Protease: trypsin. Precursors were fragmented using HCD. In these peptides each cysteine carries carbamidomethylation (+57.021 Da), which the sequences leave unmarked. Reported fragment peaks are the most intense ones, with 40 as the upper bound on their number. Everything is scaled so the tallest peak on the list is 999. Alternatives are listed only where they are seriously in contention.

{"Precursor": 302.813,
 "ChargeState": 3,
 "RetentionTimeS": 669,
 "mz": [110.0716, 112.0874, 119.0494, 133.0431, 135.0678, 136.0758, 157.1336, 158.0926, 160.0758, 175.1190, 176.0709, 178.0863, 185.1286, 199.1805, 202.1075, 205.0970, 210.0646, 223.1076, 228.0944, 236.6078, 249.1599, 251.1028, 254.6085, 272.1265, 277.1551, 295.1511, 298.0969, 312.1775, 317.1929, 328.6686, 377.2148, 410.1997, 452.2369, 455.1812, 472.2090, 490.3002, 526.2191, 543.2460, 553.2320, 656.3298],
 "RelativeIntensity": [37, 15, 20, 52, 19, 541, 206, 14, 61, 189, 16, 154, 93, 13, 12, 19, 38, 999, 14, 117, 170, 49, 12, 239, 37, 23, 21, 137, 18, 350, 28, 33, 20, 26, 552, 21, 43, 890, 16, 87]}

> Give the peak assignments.
imm. H (110.0716), imm. R-NH3 (112.0874), imm. C(cam) (133.0431), imm. Y (136.0758), LA-CO internal (157.1336), y1-NH3 (158.0926), y1 (175.1190), LA internal (185.1286), a2 (223.1076), y3-NH3++ (228.0944), y3++ (236.6078), YL-CO internal (249.1599), b2 (251.1028), y4++ (272.1265), YL internal (277.1551), y2-NH3 (295.1511), CH internal (298.0969), y2 (312.1775), y5++ (328.6686), y6++ (410.1997), y3-NH3 (455.1812), y3 (472.2090), y4-NH3 (526.2191), y4 (543.2460), y5 (656.3298)

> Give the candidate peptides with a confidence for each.
SYLACHR
Estimated confidence: secure, 99%

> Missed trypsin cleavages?
Missed sites: 0.